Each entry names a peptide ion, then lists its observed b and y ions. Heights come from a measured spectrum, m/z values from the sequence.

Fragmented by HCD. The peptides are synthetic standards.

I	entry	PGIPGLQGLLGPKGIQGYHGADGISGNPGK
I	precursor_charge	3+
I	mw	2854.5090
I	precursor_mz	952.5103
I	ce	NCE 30
ProductMz	Relative	annotation
147.113	19	y1
155.081	100	b2
204.134	19	y2
268.166	46	b3
301.187	89	y3
365.218	7	b4
415.230	9	y4
422.240	9	b5
472.251	6	y5
535.324	7	b6
555.270	16	y12 2+
559.283	17	y6
663.382	6	b7
665.313	6	y14 2+
729.389	24	y8
814.395	9	y17 2+
833.488	5	b9
844.416	15	y9
915.453	8	y10
926.969	7	y19 2+
955.479	34	y20 2+
972.474	33	y11
1012.021	18	y21 2+
1064.071	5	b22 2+
1068.563	7	y22 2+
1092.582	6	b23 2+
1097.074	25	y23 2+
1109.533	9	y12
1161.104	7	y24 2+
1246.156	14	y26 2+
1278.172	8	b27 2+
1294.683	34	y27 2+
1329.618	10	y14
1457.677	6	y15
1627.782	7	y17
$$$$

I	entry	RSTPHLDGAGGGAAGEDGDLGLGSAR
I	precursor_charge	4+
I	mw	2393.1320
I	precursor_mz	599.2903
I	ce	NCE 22
ProductMz	Relative	annotation
175.119	5	y1
246.156	8	y2
333.188	8	y3
337.203	6	y7 2+
390.210	71	y4
393.195	3	b13 3+
416.874	4	b14 3+
435.881	7	b15 3+
478.896	9	b16 3+
480.741	7	y10 2+
496.749	4	b10 2+
503.294	20	y5
525.260	8	b11 2+
536.245	11	b18 3+
545.262	5	y11 2+
553.771	22	b12 2+
560.315	100	y6
573.773	11	y12 2+
574.587	7	b19 3+
589.289	87	b13 2+
612.282	7	b20 3+
624.808	81	b14 2+
631.289	19	b21 3+
653.318	38	b15 2+
673.399	17	y7
717.840	38	b16 2+
775.353	10	b17 2+
788.426	7	y8
845.448	16	y9
861.377	73	b19 2+
946.430	25	b21 2+
960.474	14	y10
$$$$

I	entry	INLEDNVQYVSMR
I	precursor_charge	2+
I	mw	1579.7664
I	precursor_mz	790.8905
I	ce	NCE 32
ProductMz	Relative	annotation
175.119	35	y1
228.134	100	b2
306.159	8	y2
341.218	16	b3
393.191	47	y3
492.260	19	y4
655.323	36	y5
783.382	63	y6
882.450	17	y7
996.493	34	y8
1111.520	63	y9
1240.563	69	y10
1353.647	35	y11
1467.690	7	y12
$$$$

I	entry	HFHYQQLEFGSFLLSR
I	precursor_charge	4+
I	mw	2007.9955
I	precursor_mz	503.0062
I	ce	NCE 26
ProductMz	Relative	annotation
175.119	8	y1
188.121	3	y3 2+
244.663	7	y4 2+
262.151	26	y2
285.135	1	b2
318.197	4	y5 2+
357.161	1	b5 2+
375.235	100	y3
421.191	21	b6 2+
422.194	5	b3
477.733	17	b7 2+
488.319	69	y4
542.254	63	b8 2+
585.257	1	b4
615.788	18	b9 2+
635.388	18	y5
644.299	27	b10 2+
687.815	20	b11 2+
713.315	5	b5
722.420	7	y6
761.349	3	b12 2+
779.441	6	y7
841.374	6	b6
954.458	6	b7
1083.501	9	b8
$$$$

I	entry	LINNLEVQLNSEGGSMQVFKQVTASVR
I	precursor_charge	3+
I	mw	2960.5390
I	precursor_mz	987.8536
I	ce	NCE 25
ProductMz	Relative	annotation
175.119	5	y1
227.175	20	b2
274.187	1	y2
341.218	20	b3
361.219	5	y3
432.257	2	y4
444.767	3	y8 2+
455.261	34	b4
518.301	2	y9 2+
533.304	7	y5
567.835	2	y10 2+
568.345	37	b5
631.864	4	y11 2+
632.373	6	y6
697.385	22	y12 2+
697.388	22	b6
740.901	2	y13 2+
760.431	7	y7
769.411	4	y14 2+
796.456	13	b7
797.922	16	y15 2+
862.443	11	y16 2+
888.526	3	y8
905.959	20	y17 2+
924.515	9	b8
962.981	68	y18 2+
1019.523	62	y19 2+
1035.595	5	y9
1037.599	7	b9
1083.552	100	y20 2+
1133.086	93	y21 2+
1197.608	96	y22 2+
1254.150	23	y23 2+
1311.171	15	y24 2+
1368.193	23	y25 2+
1393.762	2	y12
$$$$